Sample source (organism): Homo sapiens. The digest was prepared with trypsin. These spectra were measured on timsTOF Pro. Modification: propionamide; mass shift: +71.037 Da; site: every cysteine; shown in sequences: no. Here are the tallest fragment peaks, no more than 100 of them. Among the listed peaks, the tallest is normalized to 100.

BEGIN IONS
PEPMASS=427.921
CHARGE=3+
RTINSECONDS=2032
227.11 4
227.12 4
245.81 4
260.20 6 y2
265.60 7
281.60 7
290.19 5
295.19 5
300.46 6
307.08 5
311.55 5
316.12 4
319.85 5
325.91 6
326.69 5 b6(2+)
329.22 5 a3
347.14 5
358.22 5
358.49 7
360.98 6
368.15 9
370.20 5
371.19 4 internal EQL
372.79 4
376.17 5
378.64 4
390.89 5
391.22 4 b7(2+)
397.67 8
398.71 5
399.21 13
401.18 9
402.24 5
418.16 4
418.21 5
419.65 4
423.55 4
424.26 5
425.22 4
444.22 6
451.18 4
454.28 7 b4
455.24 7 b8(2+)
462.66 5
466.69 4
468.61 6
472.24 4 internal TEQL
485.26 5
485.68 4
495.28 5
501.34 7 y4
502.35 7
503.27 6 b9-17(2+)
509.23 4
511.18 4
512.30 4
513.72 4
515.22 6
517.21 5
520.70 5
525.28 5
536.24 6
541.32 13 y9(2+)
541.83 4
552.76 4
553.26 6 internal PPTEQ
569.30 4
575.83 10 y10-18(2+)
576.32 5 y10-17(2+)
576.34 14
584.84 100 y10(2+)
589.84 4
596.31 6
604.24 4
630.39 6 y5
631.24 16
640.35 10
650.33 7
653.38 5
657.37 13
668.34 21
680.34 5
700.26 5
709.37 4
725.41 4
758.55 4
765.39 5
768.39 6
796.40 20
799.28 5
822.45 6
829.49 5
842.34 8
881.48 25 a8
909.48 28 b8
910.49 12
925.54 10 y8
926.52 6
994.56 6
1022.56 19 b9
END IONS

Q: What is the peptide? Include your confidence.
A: LSRPPTEQLLK, probability 99%

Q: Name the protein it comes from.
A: Misshapen-like kinase 1 (MINK1, Q8N4C8), residues 275 to 285.